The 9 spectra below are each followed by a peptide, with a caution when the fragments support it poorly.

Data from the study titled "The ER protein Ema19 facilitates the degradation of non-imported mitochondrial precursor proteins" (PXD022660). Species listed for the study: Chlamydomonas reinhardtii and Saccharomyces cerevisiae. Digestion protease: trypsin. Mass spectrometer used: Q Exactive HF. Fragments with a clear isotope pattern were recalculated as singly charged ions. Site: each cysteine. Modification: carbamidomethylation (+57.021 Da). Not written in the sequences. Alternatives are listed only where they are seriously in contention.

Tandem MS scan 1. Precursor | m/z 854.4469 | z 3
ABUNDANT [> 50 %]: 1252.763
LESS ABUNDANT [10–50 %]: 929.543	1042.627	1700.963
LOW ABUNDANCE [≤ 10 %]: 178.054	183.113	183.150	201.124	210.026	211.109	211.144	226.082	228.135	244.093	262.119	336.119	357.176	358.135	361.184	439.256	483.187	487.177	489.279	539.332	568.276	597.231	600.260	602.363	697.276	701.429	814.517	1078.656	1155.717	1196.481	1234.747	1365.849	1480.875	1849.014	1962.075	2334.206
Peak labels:
1252.763  y11
929.543  y8
1042.627  y9
1700.963  y15
1365.849  y12
814.517  y7
336.119  int. GYD
701.429  y6
1480.875  y13
439.256  int. DIPL
228.135  b2
602.363  y5
244.093  int. NE
489.279  y4
1155.717  y10
483.187  int. FGYD
361.184  y3
1962.075  y17
211.144  int. IP
357.176  b3
183.150  int. IP-CO
487.177  int. NENE
226.082  int. NE-H2O
358.135  int. NEN
1196.481  b10
600.260  b5
211.109  b2-NH3
2334.206  y20
697.276  b6-NH3
1234.747  y11-H2O
262.119  int. NF
Peptide matches:
* INENENFGYDIPLLDIVLKADR, 0.99
Elemental formula: C115H181N29O37 | Intensity explained: 92% | Bonds covered: 15 of 21 | Species: Saccharomyces cerevisiae | Measured neutral mass: 2560.319 Da

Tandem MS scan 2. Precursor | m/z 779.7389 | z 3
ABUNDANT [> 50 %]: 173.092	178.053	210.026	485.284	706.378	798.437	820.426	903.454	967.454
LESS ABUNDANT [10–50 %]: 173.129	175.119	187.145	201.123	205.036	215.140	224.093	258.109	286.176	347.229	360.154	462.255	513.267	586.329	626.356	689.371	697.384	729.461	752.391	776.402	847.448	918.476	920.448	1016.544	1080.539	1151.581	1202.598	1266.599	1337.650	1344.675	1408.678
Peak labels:
706.378  y6
967.454  y8
820.426  y7
173.092  b2
903.454  y8-CH4SO
798.437  b9-H2O
1080.539  y9
513.267  b6-H2O
626.356  b7-H2O
1266.599  y11
201.123  int. LS
1151.581  y10
697.384  b8-H2O
173.129  int. LS-CO
258.109  int. AAD
1408.678  y13
1016.544  y9-CH4SO
1337.650  y12
1344.675  y13-CH4SO
286.176  b3
462.255  y4
215.140  int. TI
187.145  int. TI-CO
347.229  y3
360.154  int. PFD
Peptide matches:
* TALSGTIATIAADALM[Oxidation]NPFDTVK, 0.99
Elemental formula: C102H169N25O35S | Intensity explained: 65% | Bonds covered: 12 of 22 | Species: Saccharomyces cerevisiae | Measured neutral mass: 2336.195 Da

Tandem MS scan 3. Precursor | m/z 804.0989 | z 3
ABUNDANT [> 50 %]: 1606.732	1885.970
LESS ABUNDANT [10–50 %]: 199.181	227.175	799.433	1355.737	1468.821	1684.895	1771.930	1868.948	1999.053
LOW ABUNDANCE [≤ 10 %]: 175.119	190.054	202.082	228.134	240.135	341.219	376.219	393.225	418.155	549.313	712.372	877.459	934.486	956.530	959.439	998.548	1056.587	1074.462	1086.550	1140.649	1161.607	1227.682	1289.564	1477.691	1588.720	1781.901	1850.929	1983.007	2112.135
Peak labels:
1684.895  y18
956.530  y11
175.119  y1
1140.649  y13
1781.901  b17
Peptide matches:
* RLQAAWEMVQGAIAAANAAVAAAR, 0.60
Measured neutral mass: 2409.275 Da

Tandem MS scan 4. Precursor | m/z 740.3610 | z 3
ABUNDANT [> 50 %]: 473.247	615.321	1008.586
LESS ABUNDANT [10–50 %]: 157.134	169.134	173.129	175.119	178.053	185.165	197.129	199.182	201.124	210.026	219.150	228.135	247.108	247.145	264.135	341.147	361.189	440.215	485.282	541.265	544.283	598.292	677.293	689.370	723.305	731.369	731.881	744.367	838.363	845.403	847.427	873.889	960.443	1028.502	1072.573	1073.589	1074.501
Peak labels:
473.247  y4
615.321  y6
175.119  y1
1074.501  y10
744.367  y7
544.283  y5
201.124  int. TV
845.403  y8
228.135  int. VQ
264.135  a2
960.443  y9
440.215  int. PVQD
173.129  int. TV-CO
197.129  int. PV
361.189  a3
598.292  b5-H2O
169.134  int. PV-CO
1028.502  b9-H2O
541.265  int. PVQDT
Peptide matches:
* QYPVQDTLTVNDTEAAPSNR, 0.90
Elemental formula: C93H147N27O36 | Intensity explained: 59% | Bonds covered: 8 of 19 | Species: Saccharomyces cerevisiae | Measured neutral mass: 2218.061 Da

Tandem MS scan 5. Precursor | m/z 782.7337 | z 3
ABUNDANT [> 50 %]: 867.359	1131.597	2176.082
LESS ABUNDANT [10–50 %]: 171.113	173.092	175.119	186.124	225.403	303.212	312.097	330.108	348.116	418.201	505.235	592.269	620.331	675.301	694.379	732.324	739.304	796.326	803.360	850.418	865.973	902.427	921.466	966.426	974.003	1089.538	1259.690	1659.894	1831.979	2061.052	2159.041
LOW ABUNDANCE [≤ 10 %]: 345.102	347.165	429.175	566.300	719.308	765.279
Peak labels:
1131.597  y10
2176.082  y21
175.119  y1
1659.894  y16
1831.979  y18
171.113  b2
2061.052  y20
865.973  y17^2
2159.041  y21-NH3
921.466  y8
303.212  y2
974.003  y19^2
173.092  int. TA
850.418  y7
1259.690  y11
620.331  y5
186.124  int. GK
566.300  y10^2
345.102  int. DND
Peptide matches:
* AVDNDTAGSAGKKPLATESTEKR, 0.99
Elemental formula: C96H164N30O38 | Intensity explained: 53% | Bonds covered: 13 of 22 | Species: Saccharomyces cerevisiae | Measured neutral mass: 2345.179 Da

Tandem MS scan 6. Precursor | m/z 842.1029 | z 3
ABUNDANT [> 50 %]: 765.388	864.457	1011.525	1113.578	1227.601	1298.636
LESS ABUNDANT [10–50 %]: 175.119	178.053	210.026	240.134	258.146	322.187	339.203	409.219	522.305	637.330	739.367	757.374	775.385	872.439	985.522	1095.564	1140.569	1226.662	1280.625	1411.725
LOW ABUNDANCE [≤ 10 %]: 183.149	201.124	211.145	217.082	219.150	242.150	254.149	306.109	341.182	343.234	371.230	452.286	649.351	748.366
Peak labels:
1227.601  y10
1011.525  y8
765.388  y6
864.457  y7
1113.578  b11
1298.636  y11
522.305  y4
637.330  y5
409.219  y3
339.203  int. PLQ
775.385  b8
1140.569  y9
1411.725  y12
985.522  b10
757.374  b8-H2O
872.439  b9
1226.662  b12
1095.564  b11-H2O
175.119  y1
322.187  y2
240.134  b3-H2O
1280.625  y11-H2O
258.146  b3
343.234  a4
748.366  y6-NH3
201.124  b2
183.149  int. PL-CO
217.082  int. SE
371.230  b4
211.145  int. PL
452.286  int. PLQL
242.150  int. LQ
Peptide matches:
* ISGLTSSEPLQLASEFVQDLSFR, 0.99
Elemental formula: C112H178N28O38 | Intensity explained: 93% | Bonds covered: 18 of 22 | Species: Saccharomyces cerevisiae | Measured neutral mass: 2523.287 Da

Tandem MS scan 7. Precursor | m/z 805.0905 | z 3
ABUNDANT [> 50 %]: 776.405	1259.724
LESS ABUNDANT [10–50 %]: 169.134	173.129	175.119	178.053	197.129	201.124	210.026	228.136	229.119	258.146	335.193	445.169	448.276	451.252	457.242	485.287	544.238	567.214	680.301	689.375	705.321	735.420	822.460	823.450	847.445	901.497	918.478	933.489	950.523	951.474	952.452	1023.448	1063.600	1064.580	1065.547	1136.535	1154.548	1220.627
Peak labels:
1259.724  y12
201.124  b2
822.460  y8
1063.600  y10
950.523  y9
457.242  b5
1023.448  b12-H2O
335.193  y3
173.129  a2
1154.548  b13
258.146  int. GSL
933.489  y9-NH3
735.420  y7
448.276  y4
1136.535  b13-H2O
Peptide matches:
* VTANAPGDGNGSLPVLQSSSILTSK, 0.90
Elemental formula: C102H173N29O38 | Intensity explained: 38% | Bonds covered: 9 of 24 | Species: Saccharomyces cerevisiae | Measured neutral mass: 2412.250 Da

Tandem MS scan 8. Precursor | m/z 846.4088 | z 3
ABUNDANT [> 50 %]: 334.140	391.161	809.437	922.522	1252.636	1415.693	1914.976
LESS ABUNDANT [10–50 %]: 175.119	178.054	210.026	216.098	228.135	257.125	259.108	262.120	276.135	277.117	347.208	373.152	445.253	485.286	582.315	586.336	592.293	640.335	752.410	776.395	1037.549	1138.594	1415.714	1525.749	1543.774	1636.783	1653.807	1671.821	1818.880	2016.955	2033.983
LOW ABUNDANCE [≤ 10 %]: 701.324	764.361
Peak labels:
391.161  b4
334.140  b3
809.437  y8
1415.693  y13
1252.636  y12
922.522  y9
1653.807  y15-H2O
259.108  b2-H2O
1138.594  y11
1671.821  y15
1037.549  y10
1818.880  y16
1543.774  y14
2033.983  y18
175.119  y1
277.117  b2
262.120  int. FGG
2016.955  y18-NH3
216.098  int. NT
1525.749  y14-H2O
752.410  y7
445.253  y4
228.135  int. IN
582.315  y5
257.125  int. QQ
373.152  b4-H2O
276.135  int. FQ
701.324  b7-H2O
Peptide matches:
* [Acetyl]-SFGGINTFQQYNTDLGLGHNGVR, 0.99
Elemental formula: C111H165N33O36 | Intensity explained: 81% | Bonds covered: 17 of 22 | Species: Saccharomyces cerevisiae | Measured neutral mass: 2536.205 Da

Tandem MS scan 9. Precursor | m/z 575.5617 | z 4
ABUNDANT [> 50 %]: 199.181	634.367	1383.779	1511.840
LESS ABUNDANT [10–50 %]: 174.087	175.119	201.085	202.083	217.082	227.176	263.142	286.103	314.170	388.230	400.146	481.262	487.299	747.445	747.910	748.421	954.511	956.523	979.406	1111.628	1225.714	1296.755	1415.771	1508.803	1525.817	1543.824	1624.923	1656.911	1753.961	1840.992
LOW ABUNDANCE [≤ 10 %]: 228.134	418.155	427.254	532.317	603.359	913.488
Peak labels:
634.367  b6
175.119  y1
956.523  b19^2
1840.992  b18
388.230  y4
Peptide matches:
* AAVVHRIAHVTAEADADLAAAAR, 0.60
Measured neutral mass: 2298.218 Da